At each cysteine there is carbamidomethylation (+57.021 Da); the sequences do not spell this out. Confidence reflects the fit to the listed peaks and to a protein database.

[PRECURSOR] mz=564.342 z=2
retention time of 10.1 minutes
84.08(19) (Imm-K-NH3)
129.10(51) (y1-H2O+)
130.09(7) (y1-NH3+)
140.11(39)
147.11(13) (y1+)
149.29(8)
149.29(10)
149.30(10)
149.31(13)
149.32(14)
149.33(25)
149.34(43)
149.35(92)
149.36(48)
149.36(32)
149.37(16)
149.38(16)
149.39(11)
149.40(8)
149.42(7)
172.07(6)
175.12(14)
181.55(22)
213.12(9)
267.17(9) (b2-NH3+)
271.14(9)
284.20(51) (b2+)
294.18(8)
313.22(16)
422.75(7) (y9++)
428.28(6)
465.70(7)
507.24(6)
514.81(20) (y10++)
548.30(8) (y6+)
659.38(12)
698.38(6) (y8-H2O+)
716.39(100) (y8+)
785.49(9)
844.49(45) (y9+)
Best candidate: VK(+56.03)KPATAAGTK
Confidence: fairly confident
Theoretical neutral mass: 1126.6710 Da; Explained intensity: 39%; Cleavages seen: 5 of 10; Taxon: Homo sapiens; Residues the ladder does not order: P4-A5, T6-T10

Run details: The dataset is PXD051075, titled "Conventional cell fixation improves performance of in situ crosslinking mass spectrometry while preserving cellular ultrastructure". Species listed for the study: Escherichia coli and Homo sapiens. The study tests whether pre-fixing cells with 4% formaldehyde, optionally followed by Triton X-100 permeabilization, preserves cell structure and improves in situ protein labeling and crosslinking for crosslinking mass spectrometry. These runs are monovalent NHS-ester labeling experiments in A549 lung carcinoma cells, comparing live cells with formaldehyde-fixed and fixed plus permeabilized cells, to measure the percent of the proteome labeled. Conditions of this sample: strain: A549; material: cells; treatment: 4% formaldehyde fixation; dose: 1 mM labeling reagent; time: 30 min labeling; medium: Ham's F-12K with 10% FBS. The protein sample was treated with trypsin for digestion. The mass spectrometer used was Orbitrap Eclipse, with HCD as the fragmentation method.